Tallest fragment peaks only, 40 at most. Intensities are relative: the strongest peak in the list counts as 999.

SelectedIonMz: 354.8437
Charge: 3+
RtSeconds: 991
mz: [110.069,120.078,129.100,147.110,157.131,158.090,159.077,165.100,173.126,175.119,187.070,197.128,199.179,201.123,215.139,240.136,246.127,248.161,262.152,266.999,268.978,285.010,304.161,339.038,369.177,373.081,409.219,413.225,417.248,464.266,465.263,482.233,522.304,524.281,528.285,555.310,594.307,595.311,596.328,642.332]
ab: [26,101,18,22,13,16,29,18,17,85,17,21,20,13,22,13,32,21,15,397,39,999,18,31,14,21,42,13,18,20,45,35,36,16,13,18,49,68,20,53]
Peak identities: 175.12 = y(1), 413.23 = y(3), 555.31 = y(5), 642.33 = y(6), 158.09 = y(1)-NH3, 110.07 = imm H, 120.08 = imm F
Suggested sequence: FC(+57.02)LSAAHTR
ID confidence: 0.90
Not ruled out: none in contention
Formula: C45H71N15O13S | Monoisotopic mass: 1061.5076 Da | Measured neutral mass: 1061.509 Da | Order not shown by the fragments: F1-L3, H7-T8

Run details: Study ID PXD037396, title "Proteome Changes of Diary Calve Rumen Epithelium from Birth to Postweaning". The sample was taken from Bos taurus. Sample details: strain: Holstein; material: rumen epithelium. Proteolysis: trypsin. Measured on Q Exactive HF (HCD).